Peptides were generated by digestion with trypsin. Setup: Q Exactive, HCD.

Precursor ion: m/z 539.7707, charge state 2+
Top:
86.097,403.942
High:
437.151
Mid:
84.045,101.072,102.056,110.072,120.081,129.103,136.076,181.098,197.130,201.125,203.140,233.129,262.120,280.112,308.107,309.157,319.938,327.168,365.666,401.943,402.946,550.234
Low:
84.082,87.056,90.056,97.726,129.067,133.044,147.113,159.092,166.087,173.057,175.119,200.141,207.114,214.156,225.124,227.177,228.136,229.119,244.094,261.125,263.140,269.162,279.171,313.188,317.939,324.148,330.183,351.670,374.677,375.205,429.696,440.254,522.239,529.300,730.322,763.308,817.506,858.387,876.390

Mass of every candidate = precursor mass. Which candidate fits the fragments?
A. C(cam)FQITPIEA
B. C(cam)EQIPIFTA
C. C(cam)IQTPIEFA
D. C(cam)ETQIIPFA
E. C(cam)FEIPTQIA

Pick E, C(cam)FEIPTQIA. Count the b and y ions that match: 2 for A, 1 for B, 1 for C, 1 for D and 7 for E.

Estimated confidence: very high
Ion assignments: 84.05 (immonium E-H2O) | 86.10 (immonium L/I) | 90.06 (y1) | 101.07 (immonium Q) | 102.06 (immonium E) | 120.08 (immonium F) | 133.04 (a1) | 203.14 (y2) | 280.11 (a2) | 308.11 (b2) | 309.16 (int(PTQ-H2O)) | 313.19 (y3-H2O) | 327.17 (int(PTQ)) | 437.15 (b3) | 440.25 (int(IPTQ)) | 522.24 (a4) | 529.30 (y5) | 550.23 (b4) | 730.32 (b6-H2O) | 858.39 (b7-H2O) | 876.39 (b7)